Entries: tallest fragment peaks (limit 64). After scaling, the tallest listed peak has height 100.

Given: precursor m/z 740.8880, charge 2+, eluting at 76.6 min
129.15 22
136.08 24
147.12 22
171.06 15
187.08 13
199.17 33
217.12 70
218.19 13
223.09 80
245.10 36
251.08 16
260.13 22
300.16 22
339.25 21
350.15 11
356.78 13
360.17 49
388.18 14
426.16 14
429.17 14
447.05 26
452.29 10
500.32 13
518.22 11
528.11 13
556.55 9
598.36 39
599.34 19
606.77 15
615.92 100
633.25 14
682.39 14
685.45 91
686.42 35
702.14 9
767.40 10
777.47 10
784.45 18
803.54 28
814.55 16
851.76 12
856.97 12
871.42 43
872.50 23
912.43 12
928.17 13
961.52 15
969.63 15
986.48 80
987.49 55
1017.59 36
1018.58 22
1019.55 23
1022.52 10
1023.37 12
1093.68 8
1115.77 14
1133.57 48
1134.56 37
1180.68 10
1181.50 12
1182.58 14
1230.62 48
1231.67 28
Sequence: SYPFDSVSPLQLK, probability 99%
PTMs: none
Calculated mass: 1479.7609 Da
Explained intensity: 54%
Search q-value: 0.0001
Measured neutral mass: 1479.761 Da
Identified fragments: 147.12 -> y1+, 260.13 -> y2+, 388.18 -> y3+, 598.36 -> y5+, 685.45 -> y6+, 784.45 -> y7+, 871.42 -> y8+, 986.48 -> y9+, 1133.57 -> y10+, 1230.62 -> y11+, 615.92 -> y11++, 251.08 -> b2+, 129.15 -> y1-H2O+, 767.40 -> y7-NH3+, 223.09 -> a2+, 136.08 -> imm Y, 599.34 -> y5+ isotope, 686.42 -> y6+ isotope, 872.50 -> y8+ isotope, 987.49 -> y9+ isotope, 1134.56 -> y10+ isotope, 1231.67 -> y11+ isotope

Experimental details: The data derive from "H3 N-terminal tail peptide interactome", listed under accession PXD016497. Organism: Xenopus laevis. Streptavidin beads carrying biotinylated H3.3 tail peptides incubated with interphase or mitotic egg extracts, washed, on-bead trypsin/LysC digestion, C18 StageTip desalting; RSLCnano nanoLC coupled to an Orbitrap Fusion Tribrid; Sequest HF search (Proteome Discoverer). Conditions of this sample: material: egg extract; extract: biotinylated H3.3 N-terminal tail peptide pull-down, streptavidin beads. The enzyme used for digestion was trypsin. The method of fragmentation was HCD. Fragment masses are of low resolution, good to about 0.5 m/z.